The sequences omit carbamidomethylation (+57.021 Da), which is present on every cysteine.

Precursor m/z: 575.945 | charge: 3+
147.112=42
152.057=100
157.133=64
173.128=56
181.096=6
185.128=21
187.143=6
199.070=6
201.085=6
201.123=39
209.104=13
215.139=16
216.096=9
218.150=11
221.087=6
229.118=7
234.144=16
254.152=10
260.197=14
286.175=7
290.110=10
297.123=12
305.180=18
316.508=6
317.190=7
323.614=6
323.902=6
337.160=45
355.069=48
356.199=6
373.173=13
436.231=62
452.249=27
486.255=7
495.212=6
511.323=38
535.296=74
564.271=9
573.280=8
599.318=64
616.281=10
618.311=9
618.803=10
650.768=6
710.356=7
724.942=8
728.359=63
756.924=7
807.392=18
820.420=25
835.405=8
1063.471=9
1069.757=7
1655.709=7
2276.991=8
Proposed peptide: AHQVVQDGYEFFASK
How sure: almost certain
Could also be: none close
Mods: none; Molecular formula: C79H112N20O24; Explained intensity: 40%; Bonds covered: 12 of 14; Measured neutral mass: 1724.813 Da; Stretches of unproven order: A1-H2, D7-G8
Annotation:
| m/z | ion |
|---|---|
| 147.112 | y_1 |
| 234.144 | y_2 |
| 305.180 | y_3 |
| 452.249 | y_4 |
| 599.318 | y_5 |
| 728.359 | y_6 |
| 1063.471 | y_9 |
| 209.104 | b_2 |
| 337.160 | b_3 |
| 436.231 | b_4 |
| 535.296 | b_5 |
| 835.405 | b_8 |
| 710.356 | y_6-H2O |

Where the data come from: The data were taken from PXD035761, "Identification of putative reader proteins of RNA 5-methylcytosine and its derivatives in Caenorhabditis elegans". The sample analysed here came from Caenorhabditis elegans. The sample: material: whole worm lysate, RNA bait pulldown; time: gravid adult; medium: NGM plates with E. coli HB101. The protease here was trypsin. The peptides were measured on Q Exactive. These are deconvoluted peaks, so an ion of higher charge, the precursor included, can appear at its 1+ m/z.